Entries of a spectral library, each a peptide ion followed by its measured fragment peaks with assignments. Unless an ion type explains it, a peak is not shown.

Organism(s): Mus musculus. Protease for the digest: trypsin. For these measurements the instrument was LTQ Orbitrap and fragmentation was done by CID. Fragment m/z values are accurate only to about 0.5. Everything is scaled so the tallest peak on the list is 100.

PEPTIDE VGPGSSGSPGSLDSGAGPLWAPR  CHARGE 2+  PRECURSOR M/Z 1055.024
	mz[977.26] = 100 [y21 2+]
	mz[1480.77] = 60 [y15]
	mz[1481.73] = 41 [y15 iso1]
	mz[1011.62] = 26 [y10]
	mz[796.53] = 20 [y7]
	mz[968.23] = 17 [y21-H2O 2+]
	mz[1126.69] = 16 [y11]
	mz[1005.80] = 16 [y22 2+]
	mz[1012.65] = 15 [y10 iso1]
	mz[1098.56] = 13 [b13]
	mz[1837.96] = 12 [b21]
	mz[1127.59] = 11 [y11 iso1]
	mz[739.57] = 10 [y6]
	mz[1766.86] = 9 [b20]
	mz[611.26] = 9 [b8-H2O]
	mz[529.28] = 9 [y4]
	mz[1625.85] = 8 [y17 iso1]
	mz[1838.87] = 8 [b21 iso1]
	mz[1767.98] = 8 [b20 iso1]
	mz[1099.63] = 8 [b13 iso1]
	mz[1624.85] = 7 [y17]
	mz[797.59] = 7 [y7 iso1]
	mz[924.59] = 7 [y9]
	mz[343.34] = 6 [y3]
	mz[1313.59] = 5 [b16]
	mz[1748.95] = 5 [b20-H2O]
	mz[1326.62] = 5 [y13]
	mz[1080.68] = 5 [b13-H2O]
	mz[1819.98] = 5 [b21-H2O]
	mz[1353.63] = 5 [b17-NH3]
	mz[1383.88] = 5 [y14]
	mz[1568.81] = 5 [y16 iso1]
	mz[1370.77] = 5 [b17]
	mz[1239.69] = 5 [y12]
	mz[1567.95] = 4 [y16]
	mz[1580.78] = 4 [b19]
	mz[1562.75] = 4 [b19-H2O]
Chance of being right: 0.99